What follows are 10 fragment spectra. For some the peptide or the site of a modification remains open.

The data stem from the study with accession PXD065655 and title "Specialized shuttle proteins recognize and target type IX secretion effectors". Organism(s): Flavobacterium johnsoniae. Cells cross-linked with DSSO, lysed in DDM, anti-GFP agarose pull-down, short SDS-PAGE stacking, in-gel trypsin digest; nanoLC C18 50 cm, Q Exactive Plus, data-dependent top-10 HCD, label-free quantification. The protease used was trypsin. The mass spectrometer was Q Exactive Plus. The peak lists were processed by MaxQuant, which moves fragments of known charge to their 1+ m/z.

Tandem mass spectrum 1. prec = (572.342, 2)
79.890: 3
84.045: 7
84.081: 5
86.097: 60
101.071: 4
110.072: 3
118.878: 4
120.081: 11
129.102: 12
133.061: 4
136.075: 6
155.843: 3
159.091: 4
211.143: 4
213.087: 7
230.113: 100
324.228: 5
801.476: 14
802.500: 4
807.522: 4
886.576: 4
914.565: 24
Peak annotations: 133.061 (y1 +N), 230.113 (y2 +P), 801.476 (b7), 914.565 (b8 +I), 213.087 (y2-NH3), 886.576 (a8), 211.143 (int(PL)), 324.228 (int(PLL)), 84.081 (imm. K-NH3), 86.097 (imm. L/I), 136.075 (imm. Y)
Sequence: KPLLYSVIPN (75%)

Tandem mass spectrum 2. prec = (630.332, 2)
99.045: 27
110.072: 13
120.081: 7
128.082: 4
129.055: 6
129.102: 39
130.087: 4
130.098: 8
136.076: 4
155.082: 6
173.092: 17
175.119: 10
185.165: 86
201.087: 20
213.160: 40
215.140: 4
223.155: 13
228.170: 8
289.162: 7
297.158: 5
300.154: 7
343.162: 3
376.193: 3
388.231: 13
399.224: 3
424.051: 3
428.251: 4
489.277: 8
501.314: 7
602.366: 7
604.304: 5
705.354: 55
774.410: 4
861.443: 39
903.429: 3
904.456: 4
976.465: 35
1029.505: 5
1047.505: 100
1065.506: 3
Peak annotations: 175.119 (y1 +R), 376.193 (y3 +NS), 489.277 (y4 +I), 604.304 (y5 +D), 705.354 (y6 +T), 861.443 (y8 +GV), 976.465 (y9 +N(+0.98)), 1047.505 (y10 +A), 213.160 (b2 +VI), 399.224 (b4 +AN(+0.98)), 185.165 (a2), 300.154 (int(IAN(+0.98))), 343.162 (int(DIN))
Sequence: VIAN(+0.98)GVTDINSR (99%)

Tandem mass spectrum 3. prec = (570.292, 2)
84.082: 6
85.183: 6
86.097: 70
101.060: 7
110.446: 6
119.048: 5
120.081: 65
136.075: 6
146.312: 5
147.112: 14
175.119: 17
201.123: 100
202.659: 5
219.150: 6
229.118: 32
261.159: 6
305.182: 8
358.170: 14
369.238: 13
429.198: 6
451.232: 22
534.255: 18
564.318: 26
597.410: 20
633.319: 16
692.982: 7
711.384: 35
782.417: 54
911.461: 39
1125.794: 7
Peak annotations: 175.119 (y1 +R), 451.232 (y3 +IM(+31.99)), 564.318 (y4 +L), 711.384 (y5 +F), 782.417 (y6 +A), 911.461 (y7 +E), 229.118 (b2 +DL), 429.198 (b4 +EA), 201.123 (a2), 261.159 (int(FL)), 86.097 (imm. L/I), 120.081 (imm. F)
Sequence: DLEAFLIM(+31.99)R (90%)

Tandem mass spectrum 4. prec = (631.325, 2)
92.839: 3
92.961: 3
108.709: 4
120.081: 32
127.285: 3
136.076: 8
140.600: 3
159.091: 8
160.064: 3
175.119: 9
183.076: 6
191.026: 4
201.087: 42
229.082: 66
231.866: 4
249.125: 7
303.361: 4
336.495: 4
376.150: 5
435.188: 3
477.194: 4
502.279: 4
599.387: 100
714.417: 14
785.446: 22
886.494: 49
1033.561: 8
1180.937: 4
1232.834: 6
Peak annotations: 175.119 (y1 +R), 599.387 (y5), 714.417 (y6 +D), 785.446 (y7 +A), 886.494 (y8 +T), 1033.561 (y9 +F), 229.082 (b2 +(+42.01)-DA), 376.150 (b3 +F), 477.194 (b4 +T), 201.087 (a2), 249.125 (int(FT)), 435.188 (int(FTAD)), 120.081 (imm. F)
Sequence: (+42.01)-DAFTADPTLLR (85%)

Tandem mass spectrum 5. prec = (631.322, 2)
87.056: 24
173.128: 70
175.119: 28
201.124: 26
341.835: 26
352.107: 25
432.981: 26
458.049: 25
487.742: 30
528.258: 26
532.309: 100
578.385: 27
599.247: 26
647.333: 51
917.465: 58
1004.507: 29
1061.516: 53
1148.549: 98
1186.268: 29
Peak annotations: 532.309 (y5), 647.333 (y6 +N(+0.98)), 917.465 (y9 +GNV), 1004.507 (y10 +S), 1061.516 (y11 +G), 1148.549 (y12 +S), 201.124 (b2 +IS), 173.128 (a2), 87.056 (imm. N)
Sequence: ISGSGNVN(+0.98)ASNLK (95%)

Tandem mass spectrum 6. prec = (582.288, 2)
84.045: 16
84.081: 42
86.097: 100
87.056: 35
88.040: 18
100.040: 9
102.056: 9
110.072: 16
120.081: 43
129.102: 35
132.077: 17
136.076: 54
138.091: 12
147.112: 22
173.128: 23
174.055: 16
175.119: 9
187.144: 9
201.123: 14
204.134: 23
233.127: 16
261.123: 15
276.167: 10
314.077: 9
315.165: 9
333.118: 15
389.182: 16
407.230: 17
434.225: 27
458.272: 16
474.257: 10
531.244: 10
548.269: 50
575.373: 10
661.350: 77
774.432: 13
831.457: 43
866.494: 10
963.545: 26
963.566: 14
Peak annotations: 147.112 (y1 +K), 204.134 (y2 +G), 434.225 (y4 +TE), 548.269 (y5 +N), 661.350 (y6 +I), 774.432 (y7 +I), 831.457 (y8 +G), 333.118 (b2 +NW(+31.99)), 129.102 (y1-H2O), 315.165 (y3-H2O), 531.244 (y5-NH3), 407.230 (y8-H2O²⁺), 87.056 (a1), 389.182 (int(W(+31.99)GI)), 84.045 (imm. E-H2O), 84.081 (imm. K-NH3), 86.097 (imm. L/I), 102.056 (imm. E)
Sequence: NW(+31.99)GIINTEGK (90%)

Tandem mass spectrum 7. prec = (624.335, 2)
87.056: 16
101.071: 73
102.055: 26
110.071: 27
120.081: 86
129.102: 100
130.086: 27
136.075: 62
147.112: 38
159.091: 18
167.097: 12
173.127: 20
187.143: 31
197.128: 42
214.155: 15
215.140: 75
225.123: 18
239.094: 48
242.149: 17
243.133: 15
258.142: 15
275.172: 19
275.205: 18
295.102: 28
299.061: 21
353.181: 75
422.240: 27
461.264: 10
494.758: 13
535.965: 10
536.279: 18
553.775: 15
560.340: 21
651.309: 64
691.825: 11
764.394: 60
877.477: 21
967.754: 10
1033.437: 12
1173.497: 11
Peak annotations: 147.112 (y1 +K), 275.172 (y2 +Q), 422.240 (y3 +F), 536.279 (y4 +N), 651.309 (y5 +N(+0.98)), 764.394 (y6 +L), 877.477 (y7 +I), 243.133 (b2 +EL), 129.102 (y1-H2O), 130.086 (y1-NH3), 258.142 (y2-NH3), 494.758 (y8-NH3²⁺), 225.123 (b2-H2O), 353.181 (b3-H2O), 102.055 (a1), 215.140 (a2), 214.155 (int(LQ-CO)), 242.149 (int(LQ)), 87.056 (imm. N), 101.071 (imm. Q), 120.081 (imm. F)
Sequence: ELQILN(+0.98)NFQK (95%); or ELQILNN(+0.98)FQK (5%)
Too few site-determining ions to place the modification firmly.

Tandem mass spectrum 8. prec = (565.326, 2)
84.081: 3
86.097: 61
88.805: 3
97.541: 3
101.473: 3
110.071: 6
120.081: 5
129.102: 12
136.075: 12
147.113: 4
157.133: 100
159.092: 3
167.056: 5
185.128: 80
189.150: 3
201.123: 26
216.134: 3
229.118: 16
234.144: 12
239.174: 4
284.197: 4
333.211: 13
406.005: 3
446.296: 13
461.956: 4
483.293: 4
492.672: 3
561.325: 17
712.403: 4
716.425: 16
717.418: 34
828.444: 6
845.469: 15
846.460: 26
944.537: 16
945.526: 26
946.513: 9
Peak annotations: 147.113 (y1 +K), 234.144 (y2 +S), 333.211 (y3 +V), 446.296 (y4 +L), 561.325 (y5 +N(+0.98)), 717.418 (y7 +GV), 846.460 (y8 +E), 945.526 (y9 +V), 185.128 (b2 +AI), 284.197 (b3 +V), 129.102 (y1-H2O), 216.134 (y2-H2O), 828.444 (y8-H2O), 157.133 (a2), 201.123 (int(VE-CO)), 229.118 (int(VE)), 84.081 (imm. K-NH3), 86.097 (imm. L/I)
Sequence: AIVEGVN(+0.98)LVSK (99%)

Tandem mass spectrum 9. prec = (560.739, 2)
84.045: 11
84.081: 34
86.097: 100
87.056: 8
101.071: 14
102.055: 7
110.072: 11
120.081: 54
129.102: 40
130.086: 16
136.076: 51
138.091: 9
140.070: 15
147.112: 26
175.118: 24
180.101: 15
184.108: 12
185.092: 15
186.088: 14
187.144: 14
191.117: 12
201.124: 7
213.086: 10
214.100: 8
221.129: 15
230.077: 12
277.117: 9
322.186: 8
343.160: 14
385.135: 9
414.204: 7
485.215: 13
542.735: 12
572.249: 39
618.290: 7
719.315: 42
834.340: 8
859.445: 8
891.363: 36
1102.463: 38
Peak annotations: 175.118 (y1 +R), 322.186 (y2 +F), 485.215 (y3 +M(+31.99)), 572.249 (y4 +S), 719.315 (y5 +F), 834.340 (y6 +D), 891.363 (y7 +G), 213.086 (b2-NH3), 385.135 (b4-NH3), 101.071 (a1), 84.045 (imm. Q-NH3), 120.081 (imm. F)
Sequence: QTGDFSM(+31.99)FR (90%)

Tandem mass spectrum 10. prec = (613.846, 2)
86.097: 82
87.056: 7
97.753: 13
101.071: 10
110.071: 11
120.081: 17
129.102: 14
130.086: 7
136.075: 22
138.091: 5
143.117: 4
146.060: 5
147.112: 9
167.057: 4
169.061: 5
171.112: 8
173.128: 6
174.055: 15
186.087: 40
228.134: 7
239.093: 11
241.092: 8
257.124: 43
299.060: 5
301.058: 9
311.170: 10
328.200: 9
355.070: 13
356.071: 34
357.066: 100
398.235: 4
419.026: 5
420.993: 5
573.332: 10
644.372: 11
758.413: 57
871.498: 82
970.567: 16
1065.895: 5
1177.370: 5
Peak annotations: 573.332 (y5), 644.372 (y6 +A), 758.413 (y7 +N), 871.498 (y8 +L), 970.567 (y9 +V), 186.087 (b2 +AN), 257.124 (b3 +A), 169.061 (b2-NH3), 143.117 (int(AV-CO)), 171.112 (int(AV)), 228.134 (int(LN)), 86.097 (imm. L/I), 87.056 (imm. N)
Sequence: ANAVLNALVERG (99%)